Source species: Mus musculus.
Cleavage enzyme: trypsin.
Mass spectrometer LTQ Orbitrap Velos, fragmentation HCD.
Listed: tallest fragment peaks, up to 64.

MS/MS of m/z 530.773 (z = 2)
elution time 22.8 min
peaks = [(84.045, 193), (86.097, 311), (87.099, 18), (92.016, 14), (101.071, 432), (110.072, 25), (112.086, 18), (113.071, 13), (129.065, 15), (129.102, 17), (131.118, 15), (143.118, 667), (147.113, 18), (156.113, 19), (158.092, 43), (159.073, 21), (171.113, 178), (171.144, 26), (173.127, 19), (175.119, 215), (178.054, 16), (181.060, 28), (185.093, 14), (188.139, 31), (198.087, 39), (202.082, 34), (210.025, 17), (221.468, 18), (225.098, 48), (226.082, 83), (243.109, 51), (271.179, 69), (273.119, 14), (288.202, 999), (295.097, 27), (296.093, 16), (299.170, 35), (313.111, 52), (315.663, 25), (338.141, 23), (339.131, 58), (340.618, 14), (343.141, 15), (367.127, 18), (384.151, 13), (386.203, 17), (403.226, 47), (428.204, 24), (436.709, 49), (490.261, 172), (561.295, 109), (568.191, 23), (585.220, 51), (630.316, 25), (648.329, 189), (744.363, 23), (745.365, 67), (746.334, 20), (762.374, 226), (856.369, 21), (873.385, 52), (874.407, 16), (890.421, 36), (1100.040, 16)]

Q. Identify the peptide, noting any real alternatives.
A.
#1 GLQNSASDLR (confidence 99%)

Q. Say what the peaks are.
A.
175.119	y(1)
288.202	y(2)
403.226	y(3)
490.261	y(4)
561.295	y(5)
648.329	y(6)
762.374	y(7)
890.421	y(8)
171.113	b(2)
299.170	b(3)
158.092	y(1)-NH3
386.203	y(3)-NH3
630.316	y(6)-H2O
315.663	y(6)-H2O 2+
744.363	y(7)-H2O
436.709	y(8)-H2O 2+
143.118	a(2)
271.179	a(3)
202.082	int(NS)
243.109	int(QN)
273.119	int(NSA)
84.045	imm Q-NH3
86.097	imm L/I
101.071	imm Q
112.086	imm R-NH3
87.099	imm L/I isotope

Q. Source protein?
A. SRC kinase signaling inhibitor 1 (Srcin1, Q9QWI6), residues 723 to 732.